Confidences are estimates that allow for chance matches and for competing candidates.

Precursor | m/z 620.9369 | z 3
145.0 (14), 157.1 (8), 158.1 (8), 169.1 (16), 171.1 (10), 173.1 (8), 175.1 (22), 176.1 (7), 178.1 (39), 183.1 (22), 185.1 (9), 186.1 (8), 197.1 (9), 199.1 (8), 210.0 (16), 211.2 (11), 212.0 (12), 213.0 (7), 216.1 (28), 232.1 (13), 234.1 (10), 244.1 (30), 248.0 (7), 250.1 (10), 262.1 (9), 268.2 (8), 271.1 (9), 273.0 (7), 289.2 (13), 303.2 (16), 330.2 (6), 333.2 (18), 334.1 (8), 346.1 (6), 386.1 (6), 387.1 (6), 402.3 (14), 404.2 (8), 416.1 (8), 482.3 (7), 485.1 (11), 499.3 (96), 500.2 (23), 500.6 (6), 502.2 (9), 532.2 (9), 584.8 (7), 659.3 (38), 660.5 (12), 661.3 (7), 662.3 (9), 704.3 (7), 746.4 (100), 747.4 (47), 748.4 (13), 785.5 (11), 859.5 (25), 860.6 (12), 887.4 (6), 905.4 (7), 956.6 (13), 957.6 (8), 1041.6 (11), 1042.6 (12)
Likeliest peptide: (+57.02)-DAC(+57.02)QGDSGGPLSC(+57.02)PVAGR - leaning, 65% or D(+57.02)AC(+57.02)QGDSGGPLSC(+57.02)PVAGR - doubtful, 20%
The doubt is over which residue is modified.
Explained peaks (top candidate): a1 = 145.0, y1-H2O = 157.1, y1-NH3 = 158.1, b1 = 173.1, y1 = 175.1, a2 = 216.1, y2 = 232.1, b2 = 244.1, y3 = 303.2, y6(2+) = 330.2, b3-H2O = 386.1, y4 = 402.3, b3 = 404.2, y5-NH3 = 482.3, y5 = 499.3, y5 M+1 = 500.2, b4 = 532.2, y6 = 659.3, y6 M+1 = 660.5, b6 = 704.3, y7 = 746.4, y7 M+1 = 747.4, y8 = 859.5, y8 M+1 = 860.6, b9-H2O = 887.4, b9 = 905.4, y9 = 956.6, y9 M+1 = 957.6

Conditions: The protein sample was treated with trypsin for digestion. Frag. method: HCD. The fragment scans are low resolution (about ±0.5 m/z).